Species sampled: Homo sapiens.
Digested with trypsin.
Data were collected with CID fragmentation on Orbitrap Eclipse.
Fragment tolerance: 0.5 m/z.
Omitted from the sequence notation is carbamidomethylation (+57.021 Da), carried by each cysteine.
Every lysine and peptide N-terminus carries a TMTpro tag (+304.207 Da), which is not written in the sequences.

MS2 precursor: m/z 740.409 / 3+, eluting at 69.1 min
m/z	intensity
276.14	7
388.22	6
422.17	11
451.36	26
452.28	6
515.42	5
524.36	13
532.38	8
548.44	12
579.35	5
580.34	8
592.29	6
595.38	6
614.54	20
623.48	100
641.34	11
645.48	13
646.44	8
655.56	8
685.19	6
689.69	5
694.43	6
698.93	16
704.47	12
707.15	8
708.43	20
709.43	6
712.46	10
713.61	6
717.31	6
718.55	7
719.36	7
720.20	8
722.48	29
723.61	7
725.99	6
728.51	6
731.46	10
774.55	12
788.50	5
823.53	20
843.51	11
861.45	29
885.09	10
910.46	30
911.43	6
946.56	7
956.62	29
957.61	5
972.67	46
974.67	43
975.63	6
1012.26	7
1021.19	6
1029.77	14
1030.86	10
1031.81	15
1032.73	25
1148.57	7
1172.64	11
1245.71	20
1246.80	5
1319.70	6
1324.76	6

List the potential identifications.
#1 NLLESIPTHSDQEK (prob. 0.99)

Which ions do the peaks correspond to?
451.36,y(1)
452.28,y(1) iso1
524.36,y(6)(2+)
532.38,b(2)
580.34,y(2)
614.54,y(8)-18(2+)
623.48,y(8)(2+)
645.48,b(3)
655.56,b(9)(2+)
698.93,b(10)(2+)
708.43,y(3)
709.43,y(3) iso1
774.55,b(4)
823.53,y(4)
843.51,b(5)-18
861.45,b(5)
885.09,b(13)(2+)
910.46,y(5)
911.43,y(5) iso1
956.62,b(6)-18
974.67,b(6)
975.63,b(6) iso1
1148.57,y(7)
1172.64,b(8)
1245.71,y(8)
1246.80,y(8) iso1

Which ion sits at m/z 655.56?
Ion b(9)(2+) is the peak at m/z 655.56: the first 9 residues (NLLESIPTH), charge 2+.

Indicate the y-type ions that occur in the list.
y1, y2, y3, y4, y5, y6, y7 and y8.

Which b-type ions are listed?
b2, b3, b4, b5, b6, b8, b9, b10 and b13.